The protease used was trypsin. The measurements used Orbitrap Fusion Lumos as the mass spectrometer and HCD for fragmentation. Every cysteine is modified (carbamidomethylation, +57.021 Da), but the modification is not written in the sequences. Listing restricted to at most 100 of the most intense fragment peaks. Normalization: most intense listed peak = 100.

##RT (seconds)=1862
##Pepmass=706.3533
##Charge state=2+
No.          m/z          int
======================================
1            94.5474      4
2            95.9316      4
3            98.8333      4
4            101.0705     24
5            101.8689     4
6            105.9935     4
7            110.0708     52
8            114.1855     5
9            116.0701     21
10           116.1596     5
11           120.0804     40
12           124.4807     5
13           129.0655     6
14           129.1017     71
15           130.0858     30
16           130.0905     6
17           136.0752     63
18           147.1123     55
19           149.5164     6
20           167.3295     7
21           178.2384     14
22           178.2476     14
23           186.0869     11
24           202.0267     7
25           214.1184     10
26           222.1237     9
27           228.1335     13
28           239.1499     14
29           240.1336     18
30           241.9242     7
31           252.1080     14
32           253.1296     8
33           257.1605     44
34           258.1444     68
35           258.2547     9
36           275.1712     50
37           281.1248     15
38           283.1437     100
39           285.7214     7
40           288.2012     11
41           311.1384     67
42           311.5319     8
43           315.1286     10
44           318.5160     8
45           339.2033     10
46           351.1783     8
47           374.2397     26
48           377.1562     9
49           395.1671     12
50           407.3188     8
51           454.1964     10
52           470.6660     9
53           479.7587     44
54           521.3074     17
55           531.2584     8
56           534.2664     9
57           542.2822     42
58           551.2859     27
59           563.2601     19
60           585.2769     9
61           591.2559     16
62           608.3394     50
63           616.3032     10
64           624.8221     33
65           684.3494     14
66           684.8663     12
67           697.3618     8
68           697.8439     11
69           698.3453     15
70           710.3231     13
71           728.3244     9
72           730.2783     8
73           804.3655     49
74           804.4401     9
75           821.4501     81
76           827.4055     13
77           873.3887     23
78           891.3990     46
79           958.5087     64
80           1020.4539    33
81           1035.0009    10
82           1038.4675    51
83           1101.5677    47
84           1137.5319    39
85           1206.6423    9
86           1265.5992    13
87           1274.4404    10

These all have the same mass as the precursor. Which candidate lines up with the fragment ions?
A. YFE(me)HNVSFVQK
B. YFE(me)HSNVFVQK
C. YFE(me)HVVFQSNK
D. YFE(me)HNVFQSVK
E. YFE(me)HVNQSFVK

YFE(me)HNVSFVQK, labeled A. Matches (b and y ions) = 19 for A, 17 for B, 11 for C, 13 for D and 13 for E.

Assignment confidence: 0.90
Peak annotations:
283.1437,a2
821.4501,y7
129.1017,y1-18
258.1444,y2-17
311.1384,b2
958.5087,y8
136.0752,imm(Y)
147.1123,y1
110.0708,imm(H)
1038.4675,b8
608.3394,y5
275.1712,y2
804.3655,b6
1101.5677,y9
891.3990,b7
257.1605,y2-18
479.7587,y8(2+)
542.2822,y9-18(2+)
120.0804,imm(F)
1137.5319,b9
1020.4539,b8-18
624.8221,y10(2+)
130.0858,y1-17
551.2859,y9(2+)
374.2397,y3
101.0705,imm(Q)
873.3887,b7-18
563.2601,a4
521.3074,y4
591.2559,b4
698.3453,parent-17(2+) 13C
281.1248,internal-E(me)H
252.1080,internal-HN
228.1335,internal-VQ
1265.5992,b10
395.1671,internal-E(me)HN
697.8439,parent-17(2+)
214.1184,internal-NV
454.1964,b3
616.3032,y10-17(2+)
377.1562,internal-E(me)HN-18
351.1783,internal-HNV
253.1296,internal-E(me)H-28